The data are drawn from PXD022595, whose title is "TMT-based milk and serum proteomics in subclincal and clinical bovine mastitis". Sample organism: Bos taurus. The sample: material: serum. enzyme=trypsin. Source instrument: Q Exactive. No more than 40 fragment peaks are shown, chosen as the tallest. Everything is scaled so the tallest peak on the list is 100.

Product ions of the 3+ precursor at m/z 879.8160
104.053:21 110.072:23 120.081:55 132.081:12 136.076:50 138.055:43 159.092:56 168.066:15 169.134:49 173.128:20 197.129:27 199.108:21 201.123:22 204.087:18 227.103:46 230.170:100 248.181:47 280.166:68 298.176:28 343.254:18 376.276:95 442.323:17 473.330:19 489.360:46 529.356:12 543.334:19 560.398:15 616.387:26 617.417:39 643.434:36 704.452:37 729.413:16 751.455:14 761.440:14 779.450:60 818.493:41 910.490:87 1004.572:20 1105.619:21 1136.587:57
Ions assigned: 104.05 -> immonium M | 136.08 -> immonium Y | 159.09 -> immonium W | 169.13 -> int(PV-CO) | 173.13 -> int(VT-CO) | 197.13 -> int(PV) | 199.11 -> int(PE-CO) | 201.12 -> int(VT) | 227.10 -> int(PE) | 230.17 -> intact tag | 280.17 -> int(PVT-H2O) | 298.18 -> int(PVT) | 343.25 -> b1 | 376.28 -> y1 | 442.32 -> b2 | 489.36 -> y2 | 529.36 -> b3 | 560.40 -> y3 | 616.39 -> b4 | 617.42 -> y4 | 704.45 -> y5 | 751.46 -> a5 | 761.44 -> b5-H2O | 779.45 -> b5 | 818.49 -> y6 | 910.49 -> b6 | 1004.57 -> y7 | 1105.62 -> y8 | 1136.59 -> b8
Hits:
- [TMT6plex]-LVSSYMPEPVTVTWNSGALK[TMT6plex], probability 0.99
Molecular formula: C115[13C]8H195N25[15N]2O34S
Calculated mass: 2636.4290 Da
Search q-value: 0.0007
Measured neutral mass: 2636.426 Da